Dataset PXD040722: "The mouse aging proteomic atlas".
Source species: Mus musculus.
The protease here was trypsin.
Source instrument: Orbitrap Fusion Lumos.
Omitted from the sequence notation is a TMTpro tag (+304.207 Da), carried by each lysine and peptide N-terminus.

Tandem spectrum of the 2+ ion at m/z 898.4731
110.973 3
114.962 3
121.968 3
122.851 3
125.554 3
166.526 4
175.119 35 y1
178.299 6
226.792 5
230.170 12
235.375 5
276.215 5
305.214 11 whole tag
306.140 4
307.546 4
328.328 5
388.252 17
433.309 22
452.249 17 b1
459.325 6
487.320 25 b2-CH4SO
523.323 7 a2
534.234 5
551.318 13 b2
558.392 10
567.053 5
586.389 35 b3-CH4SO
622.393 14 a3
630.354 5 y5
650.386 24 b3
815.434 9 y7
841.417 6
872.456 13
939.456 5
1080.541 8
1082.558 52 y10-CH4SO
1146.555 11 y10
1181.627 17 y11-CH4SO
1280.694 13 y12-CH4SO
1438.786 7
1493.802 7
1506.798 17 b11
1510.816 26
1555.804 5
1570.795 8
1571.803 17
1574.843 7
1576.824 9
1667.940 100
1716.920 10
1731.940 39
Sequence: M[+15.9949]VVPSM[+15.9949]ANQVIDR (99%)
PTMs: oxidation on M1 and oxidation on M6 | Elemental formula: C69[13C]7H131N19[15N]2O24S2 | Monoisotopic mass: 1794.9293 Da | Share of listed intensity explained: 44% | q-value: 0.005 | From protein: Acyl-Coenzyme A dehydrogenase family, member 12 (Acad12, D3Z7X0) | Location: 489-501 | Species: Mus musculus | Residues whose order the peaks leave open: P4-M6, A7-N8, Q9-I11